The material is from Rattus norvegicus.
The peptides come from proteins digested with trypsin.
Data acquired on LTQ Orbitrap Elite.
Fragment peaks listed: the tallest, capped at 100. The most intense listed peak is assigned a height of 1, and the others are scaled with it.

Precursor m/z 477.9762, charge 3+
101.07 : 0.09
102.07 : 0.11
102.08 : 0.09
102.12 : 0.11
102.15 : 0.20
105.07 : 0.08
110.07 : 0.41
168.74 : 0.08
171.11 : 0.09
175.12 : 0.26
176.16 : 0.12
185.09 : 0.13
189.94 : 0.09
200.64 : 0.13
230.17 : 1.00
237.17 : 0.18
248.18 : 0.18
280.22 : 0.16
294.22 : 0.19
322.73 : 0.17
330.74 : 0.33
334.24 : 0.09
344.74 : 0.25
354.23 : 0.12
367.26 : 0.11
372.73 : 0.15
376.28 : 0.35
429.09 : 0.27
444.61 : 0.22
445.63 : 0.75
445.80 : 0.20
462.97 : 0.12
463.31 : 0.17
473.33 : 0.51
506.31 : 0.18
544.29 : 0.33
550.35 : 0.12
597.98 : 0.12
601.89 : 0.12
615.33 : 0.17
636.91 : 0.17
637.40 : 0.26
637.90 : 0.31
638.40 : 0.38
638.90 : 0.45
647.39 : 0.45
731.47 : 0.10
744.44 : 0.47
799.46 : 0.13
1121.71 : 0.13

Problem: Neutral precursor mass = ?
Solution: Taking the proton mass 1.00728 off the m/z and then multiplying by 3 gives 1430.907 Da.

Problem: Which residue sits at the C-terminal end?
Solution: Lysine, i.e. K.

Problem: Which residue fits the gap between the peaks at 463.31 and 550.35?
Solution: Measured gap 87.04 versus residue mass 87.03: a match to serine (S).

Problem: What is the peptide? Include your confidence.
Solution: (tmt)-K(tmt)TPPSSK(tmt) (99%)

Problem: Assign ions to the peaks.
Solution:
ion	m/z
cleaved tag	230.17
b1²⁺	294.22
b2²⁺	344.74
y5²⁺	372.73
y1	376.28
y2	463.31
y3	550.35
y4	647.39
y5	744.44

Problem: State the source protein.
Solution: AP-3 complex subunit beta (Ap3b2, A0ABK0LE23), residues 835 to 841.